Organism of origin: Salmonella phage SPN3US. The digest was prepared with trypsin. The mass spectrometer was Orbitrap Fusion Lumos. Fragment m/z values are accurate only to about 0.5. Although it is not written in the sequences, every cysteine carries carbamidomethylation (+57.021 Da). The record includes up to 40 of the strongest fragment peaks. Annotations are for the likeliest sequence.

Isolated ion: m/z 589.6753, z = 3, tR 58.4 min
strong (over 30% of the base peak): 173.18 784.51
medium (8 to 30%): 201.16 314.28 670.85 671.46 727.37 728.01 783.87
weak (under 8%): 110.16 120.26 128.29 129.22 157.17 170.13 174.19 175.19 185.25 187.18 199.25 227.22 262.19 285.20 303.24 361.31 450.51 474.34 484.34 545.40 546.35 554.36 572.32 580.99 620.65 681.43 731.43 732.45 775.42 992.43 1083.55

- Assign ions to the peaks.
  m/z 173.18: a2
m/z 783.87: y15^2
m/z 727.37: y14^2
m/z 201.16: b2
m/z 670.85: y13^2
m/z 314.28: b3
m/z 545.40: y5
m/z 175.19: y1
m/z 731.43: y7
m/z 361.31: y3
m/z 474.34: y4
m/z 620.65: y12^2
m/z 1083.55: y11
m/z 157.17: y1-18
m/z 450.51: y9^2
m/z 262.19: y2

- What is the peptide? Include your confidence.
  SILITRPSPAGEALVSR, secure, 99%

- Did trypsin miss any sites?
  Zero missed sites.

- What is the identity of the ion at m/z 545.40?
  At m/z 545.40: y5, corresponding to the last 5 residues (ALVSR), charge 1+.

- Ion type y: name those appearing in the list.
  y1, y2, y3, y4, y5, y7, y9, y11, y12, y13, y14 and y15.